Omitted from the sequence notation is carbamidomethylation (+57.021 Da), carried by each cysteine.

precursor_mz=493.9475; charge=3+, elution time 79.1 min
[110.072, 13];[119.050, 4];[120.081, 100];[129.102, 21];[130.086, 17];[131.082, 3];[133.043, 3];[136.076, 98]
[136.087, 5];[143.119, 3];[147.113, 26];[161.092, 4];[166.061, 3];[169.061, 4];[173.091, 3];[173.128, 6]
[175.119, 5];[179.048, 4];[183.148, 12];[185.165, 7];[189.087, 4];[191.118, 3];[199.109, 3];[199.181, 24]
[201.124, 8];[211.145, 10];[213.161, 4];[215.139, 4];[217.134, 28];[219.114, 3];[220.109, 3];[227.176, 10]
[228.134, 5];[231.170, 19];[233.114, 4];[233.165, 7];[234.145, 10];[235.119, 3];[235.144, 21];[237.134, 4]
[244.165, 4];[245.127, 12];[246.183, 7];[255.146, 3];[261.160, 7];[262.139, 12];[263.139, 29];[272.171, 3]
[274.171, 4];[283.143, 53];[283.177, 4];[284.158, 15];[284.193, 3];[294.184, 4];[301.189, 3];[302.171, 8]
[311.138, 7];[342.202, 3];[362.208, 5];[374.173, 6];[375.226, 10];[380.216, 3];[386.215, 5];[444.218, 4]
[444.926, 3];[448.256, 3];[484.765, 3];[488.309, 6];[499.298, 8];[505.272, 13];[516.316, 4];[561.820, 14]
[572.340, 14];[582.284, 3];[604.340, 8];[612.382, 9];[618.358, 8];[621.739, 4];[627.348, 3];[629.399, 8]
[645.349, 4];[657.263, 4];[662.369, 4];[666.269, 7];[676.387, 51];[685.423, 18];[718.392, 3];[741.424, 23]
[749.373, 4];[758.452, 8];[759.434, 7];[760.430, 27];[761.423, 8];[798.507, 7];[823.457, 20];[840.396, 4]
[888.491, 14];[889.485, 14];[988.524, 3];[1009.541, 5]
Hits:
* FPLIGGHEGAGVVVK [0.99]
Modifications: none | Molecular formula: C69H110N18O18 | Calculated mass: 1478.8245 Da | Precursor error: -2.6 ppm | Bonds covered: 10 of 14 | Order not fixed by the main ion series: G9-V12
Ions assigned: 110.072 immonium H, 120.081 immonium F, 129.102 y1-H2O, 130.086 y1-NH3, 147.113 y1, 173.128 y3 2+, 217.134 a2, 228.134 int(IGG), 245.127 b2, 246.183 y2, 444.926 y14 3+, 448.256 y9 2+, 505.272 y11 2+, 561.820 y12 2+, 612.382 y7-NH3, 618.358 y13 2+, 629.399 y7, 741.424 y8-NH3, 758.452 y8, 1009.541 y11

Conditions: Protease: trypsin. Which fragmentation method? HCD.